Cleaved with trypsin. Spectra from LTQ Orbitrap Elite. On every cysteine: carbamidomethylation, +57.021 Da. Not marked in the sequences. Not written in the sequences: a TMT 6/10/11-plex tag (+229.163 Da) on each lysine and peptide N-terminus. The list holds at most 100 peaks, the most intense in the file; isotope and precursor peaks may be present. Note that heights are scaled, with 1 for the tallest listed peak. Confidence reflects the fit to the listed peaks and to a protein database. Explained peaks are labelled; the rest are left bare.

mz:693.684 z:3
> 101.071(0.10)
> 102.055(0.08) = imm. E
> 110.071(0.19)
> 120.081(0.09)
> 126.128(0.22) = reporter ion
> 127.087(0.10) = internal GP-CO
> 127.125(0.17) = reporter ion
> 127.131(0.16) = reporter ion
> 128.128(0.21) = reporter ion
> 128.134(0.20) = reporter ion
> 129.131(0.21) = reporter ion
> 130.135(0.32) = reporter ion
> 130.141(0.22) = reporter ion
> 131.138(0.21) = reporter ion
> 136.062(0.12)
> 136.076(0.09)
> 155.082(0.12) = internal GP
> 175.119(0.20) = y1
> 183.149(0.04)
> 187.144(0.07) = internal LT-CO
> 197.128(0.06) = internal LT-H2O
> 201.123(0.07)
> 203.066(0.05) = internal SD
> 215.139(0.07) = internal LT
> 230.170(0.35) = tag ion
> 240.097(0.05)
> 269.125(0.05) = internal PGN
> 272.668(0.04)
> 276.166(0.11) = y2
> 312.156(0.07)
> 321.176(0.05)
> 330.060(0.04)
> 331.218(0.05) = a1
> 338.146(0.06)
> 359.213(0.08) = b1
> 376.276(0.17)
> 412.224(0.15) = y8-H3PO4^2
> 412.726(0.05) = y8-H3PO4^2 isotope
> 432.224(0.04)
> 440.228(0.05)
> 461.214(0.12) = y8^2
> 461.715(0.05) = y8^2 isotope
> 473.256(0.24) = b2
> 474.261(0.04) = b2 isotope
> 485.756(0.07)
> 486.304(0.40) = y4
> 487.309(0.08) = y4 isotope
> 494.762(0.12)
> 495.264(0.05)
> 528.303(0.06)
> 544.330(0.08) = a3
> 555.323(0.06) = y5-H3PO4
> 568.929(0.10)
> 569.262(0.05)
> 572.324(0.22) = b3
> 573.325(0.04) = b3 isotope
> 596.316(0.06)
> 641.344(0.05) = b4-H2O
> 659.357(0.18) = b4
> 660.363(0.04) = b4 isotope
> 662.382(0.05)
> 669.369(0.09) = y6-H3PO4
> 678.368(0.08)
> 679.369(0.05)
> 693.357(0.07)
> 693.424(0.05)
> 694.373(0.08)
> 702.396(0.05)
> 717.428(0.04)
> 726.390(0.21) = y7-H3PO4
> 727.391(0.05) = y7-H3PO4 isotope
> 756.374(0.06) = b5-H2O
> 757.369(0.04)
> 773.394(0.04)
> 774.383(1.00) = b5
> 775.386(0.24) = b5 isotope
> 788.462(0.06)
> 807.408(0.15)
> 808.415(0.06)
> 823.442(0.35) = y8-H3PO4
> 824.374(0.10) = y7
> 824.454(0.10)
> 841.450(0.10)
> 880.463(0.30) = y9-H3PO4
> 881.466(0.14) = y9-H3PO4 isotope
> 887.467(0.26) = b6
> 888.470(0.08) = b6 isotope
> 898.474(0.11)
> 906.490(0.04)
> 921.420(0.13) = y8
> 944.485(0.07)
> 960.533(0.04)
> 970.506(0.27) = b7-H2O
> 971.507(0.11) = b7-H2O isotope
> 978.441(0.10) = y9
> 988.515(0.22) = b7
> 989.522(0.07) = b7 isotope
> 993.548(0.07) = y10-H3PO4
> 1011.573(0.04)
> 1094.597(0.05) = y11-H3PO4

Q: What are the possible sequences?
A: ENVSDLTLGPGNS[+79.9663]PITR, probability 0.99

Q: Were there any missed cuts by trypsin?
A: Zero missed sites.